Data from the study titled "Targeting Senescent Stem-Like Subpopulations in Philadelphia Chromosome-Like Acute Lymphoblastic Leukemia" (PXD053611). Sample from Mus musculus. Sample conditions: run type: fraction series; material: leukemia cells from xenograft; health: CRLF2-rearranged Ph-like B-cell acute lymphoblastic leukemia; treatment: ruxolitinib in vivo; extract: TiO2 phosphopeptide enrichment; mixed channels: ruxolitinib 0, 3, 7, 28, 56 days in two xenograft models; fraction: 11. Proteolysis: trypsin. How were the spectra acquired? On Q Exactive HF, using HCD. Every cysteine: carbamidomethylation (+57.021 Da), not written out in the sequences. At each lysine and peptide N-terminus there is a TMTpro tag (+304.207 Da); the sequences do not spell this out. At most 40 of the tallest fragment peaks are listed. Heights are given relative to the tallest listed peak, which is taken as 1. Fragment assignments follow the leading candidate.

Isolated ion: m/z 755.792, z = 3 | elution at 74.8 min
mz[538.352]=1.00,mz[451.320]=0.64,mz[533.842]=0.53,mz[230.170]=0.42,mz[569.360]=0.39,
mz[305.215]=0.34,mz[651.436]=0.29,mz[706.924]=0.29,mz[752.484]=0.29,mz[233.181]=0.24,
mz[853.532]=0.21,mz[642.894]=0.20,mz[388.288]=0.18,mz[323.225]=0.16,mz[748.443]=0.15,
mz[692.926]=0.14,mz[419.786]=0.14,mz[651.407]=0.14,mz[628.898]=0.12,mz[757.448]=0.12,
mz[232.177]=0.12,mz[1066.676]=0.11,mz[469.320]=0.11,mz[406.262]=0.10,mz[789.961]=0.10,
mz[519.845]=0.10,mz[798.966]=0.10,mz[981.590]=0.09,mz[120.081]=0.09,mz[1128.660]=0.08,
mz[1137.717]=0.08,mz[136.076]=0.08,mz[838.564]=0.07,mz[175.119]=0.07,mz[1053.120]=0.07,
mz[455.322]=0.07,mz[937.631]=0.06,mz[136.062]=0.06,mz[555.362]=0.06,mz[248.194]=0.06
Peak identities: 451.320 [y1], 538.352 [y2], 651.436 [y3], 752.484 [y4], 853.532 [y5], 981.590 [y6], 1128.660 [y7], 406.262 [b1], 838.564 [b2], 419.786 [b2++], 937.631 [b3], 469.320 [b3++], 1066.676 [b4], 533.842 [b4++], 1137.717 [b5], 569.360 [b5++], 642.894 [b6++], 706.924 [b7++], 757.448 [b8++], 748.443 [b8-H2O++], 798.966 [b9-H2O++], 120.081 [Imm-F], 305.215 [tag ion]
Interpretation: TKVEAFQTTISK
Probability: 0.99
Mods: only the fixed ones
Backbone bonds with an ion: 11 of 11
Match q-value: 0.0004
Source protein: Proteasome activator complex subunit 2 (Psme2, P97372)
Location: 155-166
Precursor neutral mass: 2264.354 Da
Order not fixed by the main ion series: none